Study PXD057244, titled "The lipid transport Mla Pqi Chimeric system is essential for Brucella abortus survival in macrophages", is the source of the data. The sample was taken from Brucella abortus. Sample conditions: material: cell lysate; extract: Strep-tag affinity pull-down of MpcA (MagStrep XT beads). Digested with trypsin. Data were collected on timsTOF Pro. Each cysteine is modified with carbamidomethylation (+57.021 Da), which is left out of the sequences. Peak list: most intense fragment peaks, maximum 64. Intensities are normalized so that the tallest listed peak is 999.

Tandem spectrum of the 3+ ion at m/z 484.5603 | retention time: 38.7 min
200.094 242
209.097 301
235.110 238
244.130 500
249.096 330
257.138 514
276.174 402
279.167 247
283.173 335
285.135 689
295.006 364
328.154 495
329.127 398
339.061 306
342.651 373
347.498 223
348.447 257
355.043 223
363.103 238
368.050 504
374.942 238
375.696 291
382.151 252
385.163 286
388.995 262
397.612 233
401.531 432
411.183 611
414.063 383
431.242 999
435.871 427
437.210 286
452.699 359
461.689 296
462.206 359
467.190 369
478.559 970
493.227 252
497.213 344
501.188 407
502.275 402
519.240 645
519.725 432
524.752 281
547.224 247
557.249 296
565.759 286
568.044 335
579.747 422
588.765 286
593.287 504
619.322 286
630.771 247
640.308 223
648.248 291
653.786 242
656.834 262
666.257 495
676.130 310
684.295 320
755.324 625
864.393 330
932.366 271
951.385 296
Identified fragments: y3+ = 431.242, y4+ = 502.275, y8++ = 524.752, y9++ = 593.287, b5+ = 666.257, b9++ = 579.747, b2-H2O+ = 249.096, b4-H2O+ = 501.188, b5-H2O+ = 648.248, b7-H2O+ = 932.366, precursor-H2O+++ = 478.559, internal FHAH = 493.227
Suggested sequence: EHHDFFHAHFK (confident, 99%)
Modified residues: none; Molecular formula: C69H86N20O16; Calculated monoisotopic mass: 1450.6531 Da; Error: +4.1 ppm; Explained intensity: 24%; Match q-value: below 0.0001; Source protein: 6,7-dimethyl-8-ribityllumazine synthase 2 (ribH2, P61711); Protein positions: 124-134; Stretches of unproven order: E1-H2, D4-F5, F6-H7, F10-K11